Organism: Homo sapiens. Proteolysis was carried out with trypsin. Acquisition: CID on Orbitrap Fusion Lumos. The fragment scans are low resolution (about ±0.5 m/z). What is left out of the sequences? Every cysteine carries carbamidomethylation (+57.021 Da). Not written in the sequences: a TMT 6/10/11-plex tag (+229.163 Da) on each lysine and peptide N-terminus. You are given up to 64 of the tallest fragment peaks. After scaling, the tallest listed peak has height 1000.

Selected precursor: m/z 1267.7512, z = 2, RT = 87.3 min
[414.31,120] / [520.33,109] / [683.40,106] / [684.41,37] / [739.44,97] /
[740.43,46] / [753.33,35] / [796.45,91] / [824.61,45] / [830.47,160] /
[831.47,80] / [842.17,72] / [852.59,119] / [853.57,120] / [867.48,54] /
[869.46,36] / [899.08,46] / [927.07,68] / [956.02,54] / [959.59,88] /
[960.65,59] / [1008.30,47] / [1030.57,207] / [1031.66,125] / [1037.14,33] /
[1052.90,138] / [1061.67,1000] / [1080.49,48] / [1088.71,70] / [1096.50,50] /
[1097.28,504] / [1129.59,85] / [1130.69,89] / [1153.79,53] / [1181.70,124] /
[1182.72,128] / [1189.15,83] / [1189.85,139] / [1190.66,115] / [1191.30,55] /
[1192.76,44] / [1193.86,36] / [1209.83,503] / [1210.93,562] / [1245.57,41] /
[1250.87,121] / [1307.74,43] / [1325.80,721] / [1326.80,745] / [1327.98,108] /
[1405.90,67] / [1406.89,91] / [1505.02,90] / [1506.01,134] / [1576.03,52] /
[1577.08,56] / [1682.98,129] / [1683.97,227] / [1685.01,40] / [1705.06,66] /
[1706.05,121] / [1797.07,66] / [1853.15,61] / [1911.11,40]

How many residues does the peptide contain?
17 amino acid residues.

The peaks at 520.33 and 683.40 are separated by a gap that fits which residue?
Delta = 163.07; match: tyrosine (Y) (residue mass 163.06).

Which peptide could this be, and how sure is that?
LAPNNLKPVVAEFYGSK
How sure: 99%
Other contenders: none close

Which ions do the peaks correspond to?
y_3 = 520.33; y_4 = 683.40; y_5 = 830.47; y_6 = 959.59; y_7 = 1030.57; y_8 = 1129.59; y_10 = 1325.80; y_11 = 1682.98; y_11 2+ = 842.17; b_2 = 414.31; b_5 = 739.44; b_6 = 852.59; b_7 = 1209.83; b_9 = 1405.90; b_10 = 1505.02; b_11 = 1576.03; b_12 = 1705.06; b_14 2+ = 1008.30; y_10-H2O = 1307.74; b_7-NH3 = 1192.76; a_6 = 824.61; a_7 = 1181.70; y_4 iso1 = 684.41; b_5 iso1 = 740.43; y_5 iso1 = 831.47; y_6 iso1 = 960.65; y_7 iso1 = 1031.66; b_7-NH3 iso1 = 1193.86; y_10 iso1 = 1326.80; b_11 iso1 = 1577.08

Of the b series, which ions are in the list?
b2, b5, b6, b7, b9, b10, b11, b12 and b14.

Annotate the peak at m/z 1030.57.
The signal at m/z 1030.57 is annotated y_7: the last 7 residues (AEFYGSK), charge 1+.

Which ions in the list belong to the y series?
y3, y4, y5, y6, y7, y8, y10 and y11.